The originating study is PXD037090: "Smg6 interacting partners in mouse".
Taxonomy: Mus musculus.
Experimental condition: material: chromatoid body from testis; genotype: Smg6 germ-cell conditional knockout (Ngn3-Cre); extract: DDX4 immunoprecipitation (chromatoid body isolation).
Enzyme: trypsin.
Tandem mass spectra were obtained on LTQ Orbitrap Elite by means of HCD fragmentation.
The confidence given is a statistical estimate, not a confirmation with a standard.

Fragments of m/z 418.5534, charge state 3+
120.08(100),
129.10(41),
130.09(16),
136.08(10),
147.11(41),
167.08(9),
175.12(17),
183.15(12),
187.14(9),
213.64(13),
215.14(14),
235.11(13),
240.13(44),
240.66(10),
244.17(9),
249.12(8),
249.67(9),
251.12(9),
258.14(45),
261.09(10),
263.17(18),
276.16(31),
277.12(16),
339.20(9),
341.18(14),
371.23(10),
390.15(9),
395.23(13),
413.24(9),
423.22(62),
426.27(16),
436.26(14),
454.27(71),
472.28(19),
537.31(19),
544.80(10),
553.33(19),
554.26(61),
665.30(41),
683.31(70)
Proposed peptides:
1. EKTLVEMFEK, secure, 99%
Mods: none
Formula: C56H92N12O18S
Calculated monoisotopic mass: 1252.6373 Da
Backbone bonds with an ion: 7 of 9
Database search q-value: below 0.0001
Protein: Steroid 17-alpha-hydroxylase/17,20 lyase (Cyp17a1, P27786)
Taxon: Mus musculus
Measured neutral mass: 1252.638 Da
Order not fixed by the main ion series: E1-K2, T3-L4
Peak annotations: {"y1": 147.11, "y2": 276.16, "y3": 423.22, "y4": 554.26, "y5": 683.31, "b2": 258.14, "b4": 472.28, "y1-H2O": 129.10, "y1-NH3": 130.09, "y5-H2O": 665.30, "b2-H2O": 240.13, "b3-H2O": 341.18, "b4-H2O": 454.27, "b5-H2O": 553.33, "internal-TL-CO": 187.14, "internal-TL": 215.14, "internal-FE-CO": 249.12, "internal-EM": 261.09, "internal-FE": 277.12, "Imm-F": 120.08}